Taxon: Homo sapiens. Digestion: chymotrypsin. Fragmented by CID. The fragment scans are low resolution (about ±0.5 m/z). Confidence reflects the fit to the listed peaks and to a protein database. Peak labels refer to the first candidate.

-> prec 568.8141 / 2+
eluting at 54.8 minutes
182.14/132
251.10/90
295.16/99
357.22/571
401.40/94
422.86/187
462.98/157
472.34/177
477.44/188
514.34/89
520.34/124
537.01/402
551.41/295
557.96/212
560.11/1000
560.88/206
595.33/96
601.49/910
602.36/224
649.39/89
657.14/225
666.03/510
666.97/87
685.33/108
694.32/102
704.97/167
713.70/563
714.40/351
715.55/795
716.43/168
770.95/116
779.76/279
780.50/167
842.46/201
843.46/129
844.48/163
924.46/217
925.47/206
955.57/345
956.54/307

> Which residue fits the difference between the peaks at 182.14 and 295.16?
Gap: 113.02 | Match: leucine or isoleucine (L/I) | Residue mass: 113.08

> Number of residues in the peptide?
A total of 10 residues.

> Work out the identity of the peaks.
182.14: y1 +Y, 295.16: y2 +L, 595.33: y5 +DGK, 694.32: y6 +V, 924.46: y8 +TE, 462.98: y8++, 714.40: b7, 842.46: b8 +K, 955.57: b9 +L, 514.34: a5, 560.11: p-H2O++, 843.46: b8 iso1

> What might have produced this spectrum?
VLTEVDGKLY
Confidence: 0.99

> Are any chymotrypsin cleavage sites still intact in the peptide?
No cut occurred after L2 and L9, so the count is 2.

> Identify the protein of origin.
Beta-Ala-His dipeptidase (CNDP1, Q96KN2), residues 150 to 159.

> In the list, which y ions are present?
y1, y2, y5, y6 and y8.